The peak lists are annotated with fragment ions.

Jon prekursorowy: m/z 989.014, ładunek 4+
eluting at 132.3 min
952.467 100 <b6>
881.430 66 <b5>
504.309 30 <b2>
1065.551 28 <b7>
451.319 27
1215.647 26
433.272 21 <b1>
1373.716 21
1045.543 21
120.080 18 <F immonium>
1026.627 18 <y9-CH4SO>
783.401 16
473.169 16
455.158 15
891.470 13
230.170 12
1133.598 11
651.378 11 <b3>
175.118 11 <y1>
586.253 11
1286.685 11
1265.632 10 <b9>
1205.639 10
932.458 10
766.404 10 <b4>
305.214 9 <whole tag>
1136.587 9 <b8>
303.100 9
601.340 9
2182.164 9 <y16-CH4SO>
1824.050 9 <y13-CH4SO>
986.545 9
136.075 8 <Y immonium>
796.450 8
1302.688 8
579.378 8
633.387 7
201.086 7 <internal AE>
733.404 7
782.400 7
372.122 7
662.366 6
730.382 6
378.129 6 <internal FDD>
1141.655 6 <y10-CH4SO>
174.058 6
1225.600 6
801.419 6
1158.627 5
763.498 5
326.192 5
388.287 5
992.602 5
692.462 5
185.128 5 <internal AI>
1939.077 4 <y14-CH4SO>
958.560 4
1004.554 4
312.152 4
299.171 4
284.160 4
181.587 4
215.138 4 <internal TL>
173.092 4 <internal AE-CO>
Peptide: [+304.2071]-QAFDDAIAELDTLNEDSYK[+304.2071]DSTLIM[+15.9949]QLLR
Reliability: 90%
Other contenders: none
PTMs: a TMTpro tag on the N-terminus, a TMTpro tag on K19 and oxidation on M25; Elemental formula: C160[13C]14H280N38[15N]4O59S; Monoisotopic mass: 3952.0273 Da; Intensity explained: 52%; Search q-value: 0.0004; Protein: 14-3-3 protein eta (Ywhah, P68510); Species: Mus musculus; Observed mass: 3952.027 Da; Order not fixed by the main ion series: L10-L28
Likely interfering peptide: [+304.2071]-EEVAGTLEAVQAIQNITQALQK[+304.2071] [z=3] - 451.319 = y1 | 579.378 = y2 | 662.366 = b3 | 692.462 = y3 | 733.404 = b4 | 763.498 = y4 | 891.470 = b6 | 992.602 = y6 | 1004.554 = b7 | 1133.598 = b8

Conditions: The material is from Mus musculus. Conditions of this sample: material: chondrocytes; extract: total protein (unenriched); fraction: 01. Proteins were cut into peptides with trypsin. The instrument in this experiment was Orbitrap Fusion Lumos.